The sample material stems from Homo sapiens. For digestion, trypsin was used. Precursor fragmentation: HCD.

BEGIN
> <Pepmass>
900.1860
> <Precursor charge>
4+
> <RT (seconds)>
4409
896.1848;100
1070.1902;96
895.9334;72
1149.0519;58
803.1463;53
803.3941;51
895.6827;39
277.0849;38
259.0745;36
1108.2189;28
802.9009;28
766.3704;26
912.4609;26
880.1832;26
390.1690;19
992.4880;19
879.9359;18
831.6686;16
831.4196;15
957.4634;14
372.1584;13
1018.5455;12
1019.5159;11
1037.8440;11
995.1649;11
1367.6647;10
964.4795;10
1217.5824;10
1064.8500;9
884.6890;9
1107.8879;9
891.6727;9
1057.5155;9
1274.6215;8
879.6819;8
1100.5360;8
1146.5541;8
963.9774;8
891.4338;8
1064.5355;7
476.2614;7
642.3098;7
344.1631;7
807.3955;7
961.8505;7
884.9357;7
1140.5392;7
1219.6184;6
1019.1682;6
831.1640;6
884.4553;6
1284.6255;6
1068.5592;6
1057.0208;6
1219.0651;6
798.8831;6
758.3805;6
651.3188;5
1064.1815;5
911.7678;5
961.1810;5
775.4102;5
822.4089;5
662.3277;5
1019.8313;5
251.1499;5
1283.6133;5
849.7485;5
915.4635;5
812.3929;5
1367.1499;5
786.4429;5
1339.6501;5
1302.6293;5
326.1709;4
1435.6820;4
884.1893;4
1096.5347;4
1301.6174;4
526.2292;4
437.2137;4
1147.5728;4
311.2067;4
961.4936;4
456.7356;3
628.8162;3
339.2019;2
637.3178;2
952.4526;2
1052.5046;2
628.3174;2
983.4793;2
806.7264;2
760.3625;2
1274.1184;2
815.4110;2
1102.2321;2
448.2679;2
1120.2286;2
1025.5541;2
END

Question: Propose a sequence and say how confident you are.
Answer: EM(ox)LPGALHGELHPSEGPWGAPREDMTPLNLSSR
Estimated probability: 99%

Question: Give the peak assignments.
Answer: 251.1499 is int. LH, 259.0745 is b2-H2O, 277.0849 is b2, 326.1709 is b3-CH4SO, 339.2019 is int. LPGA, 372.1584 is b3-H2O, 390.1690 is b3, 437.2137 is int. LHGE, 476.2614 is int. PGALH, 526.2292 is b5-H2O, 642.3098 is b12-H2O++, 651.3188 is b12++, 758.3805 is y13++, 766.3704 is y21+++, 786.4429 is y7, 798.8831 is b15-H2O++, 822.4089 is y15++, 831.1640 is y31++++, 831.4196 is y31++++ 13C, 831.6686 is y31++++ 13C2, 849.7485 is y23+++, 884.1893 is prec-CH4SO++++, 884.9357 is b17++, 895.6827 is prec-H2O++++, 895.9334 is prec-NH3++++, 896.1848 is prec-NH3++++ 13C, 911.7678 is y25+++, 915.4635 is y16++, 957.4634 is y26+++, 963.9774 is y17++, 964.4795 is y17++ 13C, 983.4793 is y18-H2O++, 992.4880 is y18++, 995.1649 is y27+++, 1018.5455 is y9, 1037.8440 is y29+++, 1057.0208 is y19++, 1057.5155 is y19++ 13C, 1070.1902 is y30+++, 1100.5360 is y20++, 1107.8879 is y31+++, 1108.2189 is y31+++ 13C, 1140.5392 is y21-NH3++, 1146.5541 is b11-H2O, 1149.0519 is y21++, 1217.5824 is y22++, 1274.1184 is y23++, 1283.6133 is b12-H2O, 1284.6255 is b12-H2O 13C, 1301.6174 is b12, 1302.6293 is b12 13C, 1367.1499 is y25++, 1435.6820 is y26++